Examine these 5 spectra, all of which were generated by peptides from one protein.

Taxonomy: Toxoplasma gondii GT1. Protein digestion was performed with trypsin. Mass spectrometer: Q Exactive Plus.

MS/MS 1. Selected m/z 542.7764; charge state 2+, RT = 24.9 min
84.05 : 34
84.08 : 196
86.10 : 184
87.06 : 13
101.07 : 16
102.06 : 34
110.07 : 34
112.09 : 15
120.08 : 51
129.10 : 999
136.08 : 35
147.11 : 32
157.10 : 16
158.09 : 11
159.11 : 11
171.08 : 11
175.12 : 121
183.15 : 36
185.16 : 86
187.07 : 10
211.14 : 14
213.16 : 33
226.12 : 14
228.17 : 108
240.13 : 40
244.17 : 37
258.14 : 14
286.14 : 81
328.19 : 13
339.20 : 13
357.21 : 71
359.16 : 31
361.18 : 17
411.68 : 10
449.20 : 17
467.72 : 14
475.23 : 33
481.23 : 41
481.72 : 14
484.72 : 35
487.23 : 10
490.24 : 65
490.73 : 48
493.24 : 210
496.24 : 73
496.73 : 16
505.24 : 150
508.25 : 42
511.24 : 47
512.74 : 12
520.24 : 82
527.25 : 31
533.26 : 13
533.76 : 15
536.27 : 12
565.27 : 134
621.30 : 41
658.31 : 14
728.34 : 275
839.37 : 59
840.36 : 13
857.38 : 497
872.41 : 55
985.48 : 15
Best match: VKEYGFGER (confidence 0.99)
Peak assignments: 175.12 = y1 | 361.18 = y3 | 508.25 = y4 | 565.27 = y5 | 728.34 = y6 | 857.38 = y7 | 985.48 = y8 | 493.24 = y8 2+ | 228.17 = b2 | 357.21 = b3 | 158.09 = y1-NH3 | 490.24 = y4-H2O | 839.37 = y7-H2O | 840.36 = y7-NH3 | 484.72 = y8-NH3 2+ | 211.14 = b2-NH3 | 339.20 = b3-H2O | 84.05 = imm. E-H2O | 84.08 = imm. K-NH3 | 102.06 = imm. E | 112.09 = imm. R-NH3 | 120.08 = imm. F | 136.08 = imm. Y

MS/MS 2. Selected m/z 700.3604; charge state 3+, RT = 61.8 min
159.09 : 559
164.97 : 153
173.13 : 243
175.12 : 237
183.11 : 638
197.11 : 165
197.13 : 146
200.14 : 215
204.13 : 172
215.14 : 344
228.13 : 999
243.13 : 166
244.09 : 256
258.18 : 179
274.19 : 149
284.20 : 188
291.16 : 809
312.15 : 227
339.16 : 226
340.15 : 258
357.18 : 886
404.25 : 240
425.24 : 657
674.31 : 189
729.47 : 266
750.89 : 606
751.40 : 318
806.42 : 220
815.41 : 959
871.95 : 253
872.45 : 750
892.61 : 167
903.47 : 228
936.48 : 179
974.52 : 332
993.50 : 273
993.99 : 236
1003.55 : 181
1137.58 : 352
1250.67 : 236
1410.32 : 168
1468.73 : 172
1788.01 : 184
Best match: LNELESYLYALRDDISGK (confidence 0.99)
Peak assignments: 204.13 = y2 | 291.16 = y3 | 404.25 = y4 | 974.52 = y9 | 1137.58 = y10 | 1250.67 = y11 | 750.89 = y13 2+ | 815.41 = y14 2+ | 871.95 = y15 2+ | 936.48 = y16 2+ | 993.50 = y17 2+ | 228.13 = b2 | 357.18 = b3 | 339.16 = b3-H2O | 340.15 = b3-NH3 | 200.14 = a2 | 215.14 = internal-EL-CO | 243.13 = internal-EL | 244.09 = internal-NE

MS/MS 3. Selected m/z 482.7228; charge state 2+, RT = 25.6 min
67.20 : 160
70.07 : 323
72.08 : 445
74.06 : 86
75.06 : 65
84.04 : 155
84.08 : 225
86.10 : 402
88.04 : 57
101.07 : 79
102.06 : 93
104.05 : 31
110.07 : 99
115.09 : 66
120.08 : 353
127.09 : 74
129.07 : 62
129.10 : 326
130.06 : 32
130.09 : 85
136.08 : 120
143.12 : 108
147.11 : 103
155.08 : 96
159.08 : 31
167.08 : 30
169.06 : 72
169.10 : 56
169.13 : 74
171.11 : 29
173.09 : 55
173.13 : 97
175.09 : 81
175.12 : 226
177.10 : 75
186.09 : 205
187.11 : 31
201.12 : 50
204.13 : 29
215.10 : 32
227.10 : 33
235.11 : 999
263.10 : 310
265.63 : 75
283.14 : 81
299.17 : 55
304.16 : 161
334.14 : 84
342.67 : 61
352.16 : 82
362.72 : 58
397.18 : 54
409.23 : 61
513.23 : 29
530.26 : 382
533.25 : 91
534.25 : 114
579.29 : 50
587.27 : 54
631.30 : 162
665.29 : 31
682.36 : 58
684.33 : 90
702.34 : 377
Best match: DFATPEER (confidence 0.99)
Peak assignments: 175.12 = y1 | 304.16 = y2 | 530.26 = y4 | 265.63 = y4 2+ | 631.30 = y5 | 702.34 = y6 | 263.10 = b2 | 334.14 = b3 | 513.23 = y4-NH3 | 684.33 = y6-H2O | 342.67 = y6-H2O 2+ | 88.04 = a1 | 235.11 = a2 | 155.08 = internal-AT-H2O | 173.09 = internal-AT | 227.10 = internal-PE | 70.07 = imm. P | 74.06 = imm. T | 84.04 = imm. E-H2O | 102.06 = imm. E | 120.08 = imm. F

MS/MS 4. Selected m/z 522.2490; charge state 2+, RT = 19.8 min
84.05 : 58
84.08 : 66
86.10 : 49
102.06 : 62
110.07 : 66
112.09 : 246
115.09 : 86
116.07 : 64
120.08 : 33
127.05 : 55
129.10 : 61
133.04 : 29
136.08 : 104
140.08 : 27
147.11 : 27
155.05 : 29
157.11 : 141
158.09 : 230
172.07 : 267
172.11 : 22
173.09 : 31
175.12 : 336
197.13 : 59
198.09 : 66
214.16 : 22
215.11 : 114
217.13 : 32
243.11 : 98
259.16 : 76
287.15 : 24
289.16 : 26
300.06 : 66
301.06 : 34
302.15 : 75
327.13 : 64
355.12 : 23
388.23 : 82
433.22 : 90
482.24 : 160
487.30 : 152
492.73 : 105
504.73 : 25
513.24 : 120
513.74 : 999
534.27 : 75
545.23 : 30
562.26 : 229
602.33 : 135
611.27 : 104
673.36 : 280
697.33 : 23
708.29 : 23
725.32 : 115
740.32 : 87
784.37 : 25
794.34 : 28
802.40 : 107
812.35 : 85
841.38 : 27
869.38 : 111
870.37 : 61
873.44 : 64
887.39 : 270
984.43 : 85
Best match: RFEEYSGR (confidence 0.99)
Peak assignments: 175.12 = y1 | 482.24 = y4 | 611.27 = y5 | 740.32 = y6 | 887.39 = y7 | 433.22 = b3 | 562.26 = b4 | 725.32 = b5 | 812.35 = b6 | 869.38 = b7 | 157.11 = y1-H2O | 158.09 = y1-NH3 | 215.11 = y2-NH3 | 302.15 = y3-NH3 | 870.37 = y7-NH3 | 287.15 = b2-NH3 | 545.23 = b4-NH3 | 708.29 = b5-NH3 | 794.34 = b6-H2O | 534.27 = a4 | 697.33 = a5 | 784.37 = a6 | 841.38 = a7 | 513.24 = prec-H2O 2+ | 513.74 = prec-NH3 2+ | 84.05 = imm. E-H2O | 102.06 = imm. E | 112.09 = imm. R-NH3 | 120.08 = imm. F | 136.08 = imm. Y

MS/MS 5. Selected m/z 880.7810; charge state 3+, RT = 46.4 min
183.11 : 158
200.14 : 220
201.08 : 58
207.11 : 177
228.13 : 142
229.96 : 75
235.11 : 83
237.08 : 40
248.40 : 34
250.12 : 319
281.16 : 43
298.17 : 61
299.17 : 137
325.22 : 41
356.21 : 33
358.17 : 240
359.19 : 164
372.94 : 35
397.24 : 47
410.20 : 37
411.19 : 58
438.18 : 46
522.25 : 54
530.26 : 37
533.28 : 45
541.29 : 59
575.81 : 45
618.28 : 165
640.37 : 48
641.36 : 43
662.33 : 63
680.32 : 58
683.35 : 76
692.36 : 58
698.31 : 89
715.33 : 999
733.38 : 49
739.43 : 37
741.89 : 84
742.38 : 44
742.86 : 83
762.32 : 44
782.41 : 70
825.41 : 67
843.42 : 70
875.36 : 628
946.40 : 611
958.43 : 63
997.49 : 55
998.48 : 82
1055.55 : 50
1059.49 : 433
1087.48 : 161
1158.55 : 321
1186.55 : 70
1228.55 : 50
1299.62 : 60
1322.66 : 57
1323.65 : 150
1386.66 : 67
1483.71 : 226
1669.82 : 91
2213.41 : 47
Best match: QVAESSLQKPVSEVVIAC[+57.0215]PPWC[+57.0215]R (confidence 0.99)
Peak assignments: 618.28 = y4 | 715.33 = y5 | 358.17 = y5 2+ | 875.36 = y6 | 438.18 = y6 2+ | 946.40 = y7 | 1059.49 = y8 | 1158.55 = y9 | 1386.66 = y11 | 1669.82 = y14 | 228.13 = b2 | 299.17 = b3 | 843.42 = b8 | 692.36 = b13 2+ | 741.89 = b14 2+ | 698.31 = y5-NH3 | 281.16 = b3-H2O | 410.20 = b4-H2O | 411.19 = b4-NH3 | 825.41 = b8-H2O | 575.81 = b11-NH3 2+ | 683.35 = b13-H2O 2+ | 733.38 = b14-NH3 2+ | 200.14 = a2 | 201.08 = internal-AE | 325.22 = internal-KPV

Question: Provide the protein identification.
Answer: DnaK family protein (TGGT1_219310, S7V1R0).

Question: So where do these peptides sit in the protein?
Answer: QVAESSLQKPVSEVVIACPPWCR (130-152), VKEYGFGER (391-399), LNELESYLYALRDDISGK (604-621), DFATPEER (624-631), RFEEYSGR (677-684).

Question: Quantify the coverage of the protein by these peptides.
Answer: The protein has 818 residues and they cover 66 of them (8%).